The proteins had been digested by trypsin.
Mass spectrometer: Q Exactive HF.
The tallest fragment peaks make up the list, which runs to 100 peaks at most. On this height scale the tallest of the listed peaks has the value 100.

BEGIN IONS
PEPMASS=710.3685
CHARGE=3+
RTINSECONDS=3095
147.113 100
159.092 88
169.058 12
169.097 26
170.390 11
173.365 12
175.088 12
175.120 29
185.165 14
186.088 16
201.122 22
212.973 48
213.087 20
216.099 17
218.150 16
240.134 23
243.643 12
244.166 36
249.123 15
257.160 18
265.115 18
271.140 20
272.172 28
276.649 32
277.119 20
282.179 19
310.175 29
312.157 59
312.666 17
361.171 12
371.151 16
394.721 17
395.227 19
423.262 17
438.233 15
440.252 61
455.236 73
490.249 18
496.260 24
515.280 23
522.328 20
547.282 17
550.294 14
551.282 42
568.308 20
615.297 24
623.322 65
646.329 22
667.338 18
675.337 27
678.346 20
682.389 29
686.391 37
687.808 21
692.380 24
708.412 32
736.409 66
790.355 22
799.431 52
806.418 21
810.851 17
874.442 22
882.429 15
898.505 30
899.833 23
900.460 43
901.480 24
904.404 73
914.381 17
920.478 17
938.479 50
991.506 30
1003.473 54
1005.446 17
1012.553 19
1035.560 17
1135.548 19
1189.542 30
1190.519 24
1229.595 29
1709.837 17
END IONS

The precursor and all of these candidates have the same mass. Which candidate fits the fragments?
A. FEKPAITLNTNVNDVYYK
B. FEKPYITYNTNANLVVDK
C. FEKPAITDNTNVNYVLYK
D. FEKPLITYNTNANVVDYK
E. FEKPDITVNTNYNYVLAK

FEKPAITDNTNVNYVLYK, labeled C. A count of matched b and y ions gives 8 for A, 3 for B, 10 for C, 4 for D and 4 for E.

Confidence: 99%
Fragment annotation:
mz,ion
147.113,y1
249.123,a2
277.119,b2
310.175,y2
423.262,y3
522.328,y4
686.391,b6
799.431,y6
898.505,y7
991.506,y17(2+)
1012.553,y8